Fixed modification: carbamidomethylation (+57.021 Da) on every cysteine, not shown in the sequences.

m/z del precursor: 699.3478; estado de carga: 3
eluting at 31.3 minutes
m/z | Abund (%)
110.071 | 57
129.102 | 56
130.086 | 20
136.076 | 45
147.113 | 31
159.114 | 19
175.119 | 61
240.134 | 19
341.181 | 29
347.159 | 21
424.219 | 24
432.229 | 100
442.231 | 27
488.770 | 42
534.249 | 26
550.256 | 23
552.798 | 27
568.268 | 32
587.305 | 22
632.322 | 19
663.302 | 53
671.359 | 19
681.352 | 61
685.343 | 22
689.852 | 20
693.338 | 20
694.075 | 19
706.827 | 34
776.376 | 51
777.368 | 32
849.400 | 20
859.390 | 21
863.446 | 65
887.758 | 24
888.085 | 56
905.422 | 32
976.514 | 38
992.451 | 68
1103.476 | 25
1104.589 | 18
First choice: LHRVNQDLQSELEAQCR
Estimated probability: 90%
Other contenders: none
Theoretical neutral mass: 2095.0229 Da
Matched intensity: 46%
Bonds covered: 7 of 16
Order taken from the database: L1-D7, L12-E13, A14-C16
Interpreted peaks:
| m/z | ion |
|---|---|
| 432.23 | b7^2 |
| 992.45 | y8 |
| 863.45 | b7 |
| 175.12 | y1 |
| 110.07 | immonium H |
| 776.38 | y6 |
| 488.77 | b8^2 |
| 905.42 | y7 |
| 442.23 | internal LEAQ |
| 552.80 | b9^2 |
| 534.25 | y4 |
| 1103.48 | y9-17 |
| 587.31 | b10-18^2 |
| 693.34 | parent-18^3 |
| 1104.59 | b9 |

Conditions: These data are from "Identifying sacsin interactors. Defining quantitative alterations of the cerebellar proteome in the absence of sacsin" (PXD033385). Species in the dataset: Homo sapiens and Mus musculus. Sample conditions: strain: C57BL/6; material: cerebellum; genotype: wild type; extract: whole tissue lysate (8 M urea); method: Orbitrap Exploris 480. Enzyme: trypsin. For these spectra the fragmentation method was HCD.